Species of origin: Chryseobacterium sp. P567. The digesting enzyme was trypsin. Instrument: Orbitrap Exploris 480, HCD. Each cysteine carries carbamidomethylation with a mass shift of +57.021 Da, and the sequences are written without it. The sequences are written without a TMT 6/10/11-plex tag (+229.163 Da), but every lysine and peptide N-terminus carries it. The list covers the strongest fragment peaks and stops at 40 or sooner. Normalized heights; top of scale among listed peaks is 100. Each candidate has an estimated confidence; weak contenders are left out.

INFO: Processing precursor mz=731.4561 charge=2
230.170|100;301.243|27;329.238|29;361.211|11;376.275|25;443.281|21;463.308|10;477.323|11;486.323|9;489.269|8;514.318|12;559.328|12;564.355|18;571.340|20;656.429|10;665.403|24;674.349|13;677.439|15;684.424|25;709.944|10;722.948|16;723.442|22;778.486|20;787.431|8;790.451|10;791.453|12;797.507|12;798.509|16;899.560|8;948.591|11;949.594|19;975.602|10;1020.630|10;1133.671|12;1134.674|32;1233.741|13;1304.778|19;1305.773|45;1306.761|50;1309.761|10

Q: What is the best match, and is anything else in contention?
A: VNAGIITSTK
Confidence: 0.99

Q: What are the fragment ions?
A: 230.170 -> intact tag, 301.243 -> a1, 329.238 -> b1, 376.275 -> y1, 443.281 -> b2, 477.323 -> y2, 486.323 -> a3, 514.318 -> b3, 564.355 -> y3, 571.340 -> b4, 656.429 -> a5, 665.403 -> y4, 684.424 -> b5, 722.948 -> parent-NH3++, 778.486 -> y5, 797.507 -> b6, 948.591 -> y7, 1133.671 -> y9
Probable second peptide in the scan: MQGQITLSK (2+, m/z 732.43): 463.308 -> y2, 489.269 -> b2, 674.349 -> b4, 677.439 -> y4, 787.431 -> b5, 975.602 -> y7